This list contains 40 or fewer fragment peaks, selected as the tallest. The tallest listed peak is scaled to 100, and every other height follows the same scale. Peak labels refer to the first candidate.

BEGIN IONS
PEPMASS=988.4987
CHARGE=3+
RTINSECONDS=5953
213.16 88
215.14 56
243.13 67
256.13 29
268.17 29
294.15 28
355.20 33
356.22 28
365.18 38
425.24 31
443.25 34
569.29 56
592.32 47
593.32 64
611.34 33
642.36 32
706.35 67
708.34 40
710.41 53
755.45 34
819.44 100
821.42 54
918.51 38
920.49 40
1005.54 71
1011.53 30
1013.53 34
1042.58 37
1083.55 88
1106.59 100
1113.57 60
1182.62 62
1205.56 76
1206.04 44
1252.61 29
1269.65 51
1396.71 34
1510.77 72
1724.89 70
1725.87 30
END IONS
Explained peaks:
294.15 → y2+ +M(ox)K
365.18 → y3+ +A
592.32 → y6+ +GGL
706.35 → y7+ +N
819.44 → y8+ +L
918.51 → y9+ +V
1005.54 → y10+ +S
1106.59 → y11+ +T
1269.65 → y12+ +Y
243.13 → b2+ +EL
356.22 → b3+ +L
443.25 → b4+ +S
611.34 → b6+ +PA
710.41 → b7+ +V
1011.53 → b10+ +SVD
642.36 → y7-CH4SO+
425.24 → b4-H2O+
215.14 → a2+
213.16 → internal VL
256.13 → internal SPA
268.17 → internal PAV
355.20 → internal SPAV
569.29 → internal PAVSVD
Hits:
- ELLSPAVSVDPASWNQYTSVLNGGLAM(ox)K (almost certain)
Modified residues: oxidation on M27; Molecular formula: C131H207N33O43S; Explained intensity: 57%; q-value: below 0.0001; From protein: Sal-like protein 4 (Sall4, Q8BX22); Precursor neutral mass: 2962.474 Da; Order not shown by the fragments: E1-L2, P5-A6, S8-D10, P11-Q16, G23-L25, M27-K28

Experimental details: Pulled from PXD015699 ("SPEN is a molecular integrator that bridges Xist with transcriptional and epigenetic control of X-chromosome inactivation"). Taxonomy: Mus musculus. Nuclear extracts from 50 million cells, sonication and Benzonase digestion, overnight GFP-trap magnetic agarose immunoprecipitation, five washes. Sample conditions: material: nuclear extract; extract: GFP-trap immunoprecipitate. The proteins were cleaved with trypsin. For these measurements the instrument was Q Exactive HF-X and fragmentation was done by HCD.